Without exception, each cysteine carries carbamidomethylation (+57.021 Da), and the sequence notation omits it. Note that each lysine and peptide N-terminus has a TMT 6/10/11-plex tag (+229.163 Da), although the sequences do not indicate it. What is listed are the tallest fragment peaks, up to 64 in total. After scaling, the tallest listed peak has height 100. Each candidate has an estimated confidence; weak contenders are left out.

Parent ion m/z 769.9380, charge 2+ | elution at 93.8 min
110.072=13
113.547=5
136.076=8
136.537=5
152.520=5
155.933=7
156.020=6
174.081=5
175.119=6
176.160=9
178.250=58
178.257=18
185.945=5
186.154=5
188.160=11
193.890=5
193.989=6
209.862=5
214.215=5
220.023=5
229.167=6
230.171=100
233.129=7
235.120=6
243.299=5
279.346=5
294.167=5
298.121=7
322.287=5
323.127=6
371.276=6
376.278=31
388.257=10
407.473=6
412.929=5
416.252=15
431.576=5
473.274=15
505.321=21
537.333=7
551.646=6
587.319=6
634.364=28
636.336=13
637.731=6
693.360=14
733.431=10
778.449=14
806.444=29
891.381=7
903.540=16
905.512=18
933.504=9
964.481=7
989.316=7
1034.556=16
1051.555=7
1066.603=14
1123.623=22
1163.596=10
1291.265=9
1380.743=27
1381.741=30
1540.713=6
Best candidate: WGYGLVEEK - near certain
Calculated monoisotopic mass: 1537.8546 Da
Error: +4.4 ppm
Matched intensity: 51%
Bond coverage: 8 of 8
From protein: Peptidase U32 (Dhaf_3558, B8FQB5)
Location: 204-212
Taxon: Desulfitobacterium hafniense
Order taken from the database: none
Marked peaks:
376.278: y_1 +K
505.321: y_2 +E
634.364: y_3 +E
733.431: y_4 +V
903.540: y_6 +GL
1066.603: y_7 +Y
1123.623: y_8 +G
416.252: b_1 +W
473.274: b_2 +G
636.336: b_3 +Y
693.360: b_4 +G
806.444: b_5 +L
905.512: b_6 +V
1034.556: b_7 +E
1163.596: b_8 +E
388.257: a_1
778.449: a_5
136.076: imm. Y
230.171: cleaved tag

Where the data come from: The sample is from Desulfitobacterium hafniense DCB-2. The sample: strain: DCB-2; material: cells; extract: OFF-Gel peptide fraction; fraction: 03. The proteins had been digested by trypsin. MS instrument: Orbitrap Fusion Lumos | fragmentation: HCD.